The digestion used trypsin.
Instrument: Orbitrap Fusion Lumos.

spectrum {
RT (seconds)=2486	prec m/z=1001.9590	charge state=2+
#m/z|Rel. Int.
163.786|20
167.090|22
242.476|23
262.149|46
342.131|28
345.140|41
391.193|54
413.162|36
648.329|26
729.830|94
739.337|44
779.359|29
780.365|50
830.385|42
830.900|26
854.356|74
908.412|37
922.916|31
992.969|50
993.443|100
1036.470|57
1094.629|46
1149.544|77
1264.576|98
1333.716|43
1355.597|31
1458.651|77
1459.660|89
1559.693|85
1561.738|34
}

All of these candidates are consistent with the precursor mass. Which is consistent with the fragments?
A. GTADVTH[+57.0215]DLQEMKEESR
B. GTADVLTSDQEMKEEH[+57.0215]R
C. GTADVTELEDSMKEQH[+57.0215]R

GTADVTH[+57.0215]DLQEMKEESR, labeled A.

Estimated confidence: 90%
Peak annotations: 993.443 = p-NH3^2; 1264.576 = y10; 729.830 = y11^2; 1459.660 = y11 M+1; 1559.693 = y12; 1458.651 = y11; 1149.544 = y9; 854.356 = b8; 1036.470 = y8; 391.193 = y3; 780.365 = y12^2; 992.969 = p-H2O^2; 262.149 = y2; 739.337 = b7; 345.140 = b4; 908.412 = y7; 1355.597 = b12; 922.916 = y15^2; 779.359 = y6; 648.329 = y5